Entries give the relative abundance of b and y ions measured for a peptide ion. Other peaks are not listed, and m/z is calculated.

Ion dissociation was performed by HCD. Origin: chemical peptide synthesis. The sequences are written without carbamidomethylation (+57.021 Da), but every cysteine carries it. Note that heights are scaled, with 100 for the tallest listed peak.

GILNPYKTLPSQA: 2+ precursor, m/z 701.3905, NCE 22
171.11	10	b2
218.11	11	y2
284.20	20	b3
305.15	3	y3
398.24	32	b4
402.20	100	y4
495.29	3	b5
500.79	1	b9++
502.77	12	y9++
515.28	6	y5
549.32	4	b10++
559.80	22	y10++
592.84	3	b11++
616.33	18	y6
616.34	18	y11++
656.87	15	b12++
658.36	2	b6
672.88	1	y12++
744.43	3	y7
786.45	3	b7
887.50	4	b8
907.49	4	y8
1000.58	75	b9
1004.54	65	y9
1097.64	2	b10
1118.58	16	y10
1184.67	7	b11
1231.67	2	y11

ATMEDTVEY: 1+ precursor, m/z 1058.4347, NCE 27
311.12	14	y2
433.18	34	b4
548.20	64	b5
649.25	100	b6
748.32	58	b7
877.36	35	b8

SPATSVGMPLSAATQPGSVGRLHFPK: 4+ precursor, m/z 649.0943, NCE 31
147.11	16	y1
185.09	11	b2
244.17	59	y2
256.13	8	b3
357.18	12	b4
391.23	15	y3
398.90	4	y11+++
444.21	3	b5
543.28	9	b6
549.31	3	y10++
597.84	92	y11++
600.30	39	b7
621.68	33	y18+++
661.87	11	y12++
712.39	37	y13++
731.34	79	b8
747.91	53	y14++
783.43	41	y15++
784.07	3	b24+++
826.95	100	y16++
883.49	14	y17++
932.02	14	y18++
941.48	12	b10
1194.67	23	y11

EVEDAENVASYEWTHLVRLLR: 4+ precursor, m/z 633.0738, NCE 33
175.12	5	y1
229.12	7	b2
358.16	1	b3
385.27	1	y6++
401.29	1	y3
453.80	2	y7++
473.19	1	b4
495.95	3	y11+++
504.33	6	y8++
524.96	4	y12+++
544.22	2	b5
548.64	6	y13+++
581.66	1	y14+++
597.37	19	y9++
619.68	1	y15+++
661.89	19	y10++
673.27	2	b6
743.42	23	y11++
786.94	67	y12++
787.31	4	b7
822.45	100	y13++
871.99	16	y14++
886.38	2	b8
929.01	17	y15++
993.53	6	y16++
1029.05	3	y17++

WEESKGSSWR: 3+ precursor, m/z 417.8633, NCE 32
175.12	14	y1
224.62	1	y3++
268.13	1	y4++
316.13	2	b2
360.69	9	y6++
361.20	13	y2
404.21	15	y7++
448.23	17	y3
468.73	5	y8++
533.25	11	y9++
535.26	19	y4
592.28	100	y5
720.38	9	y6
807.41	15	y7
936.45	1	y8

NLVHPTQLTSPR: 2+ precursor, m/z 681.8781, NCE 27
175.12	5	y1
228.13	15	b2
327.20	16	b3
450.25	8	y8++
460.25	4	y4
464.26	34	b4
518.78	55	y9++
568.31	19	y10++
624.86	5	y11++
802.44	6	y7
899.49	100	y8
1036.55	44	y9
1135.62	9	y10

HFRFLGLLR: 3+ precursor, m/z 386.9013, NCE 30
175.12	21	y1
221.12	8	b3++
285.13	4	b2
288.20	7	y2
294.66	2	b4++
351.20	3	b5++
379.71	5	b6++
401.29	4	y3
436.25	5	b7++
437.78	9	y7++
441.24	1	b3
458.31	30	y4
492.79	1	b8++
511.32	100	y8++
571.39	8	y5
588.30	1	b4
718.46	11	y6
758.41	4	b6
871.49	3	b7

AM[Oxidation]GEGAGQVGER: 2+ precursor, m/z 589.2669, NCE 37
175.12	15	y1
219.08	21	b2
276.10	12	b3
304.16	2	y2
323.17	1	y6++
361.18	20	y3
387.20	1	y8++
405.14	2	b4
460.25	13	y4
462.17	1	b5
533.20	1	b6
553.75	1	y11++
588.31	5	y5
590.22	1	b7
645.33	40	y6
716.37	13	y7
773.39	70	y8
902.43	13	y9
959.45	100	y10
1106.49	1	y11

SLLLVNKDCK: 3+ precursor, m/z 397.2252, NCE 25
147.11	2	y1
201.12	24	b2
307.14	25	y2
314.21	3	b3
332.66	3	y5++
382.19	19	y6++
422.17	4	y3
438.73	34	y7++
495.28	100	y8++
550.27	5	y4
551.82	10	y9++
664.31	21	y5
763.38	36	y6
876.46	7	y7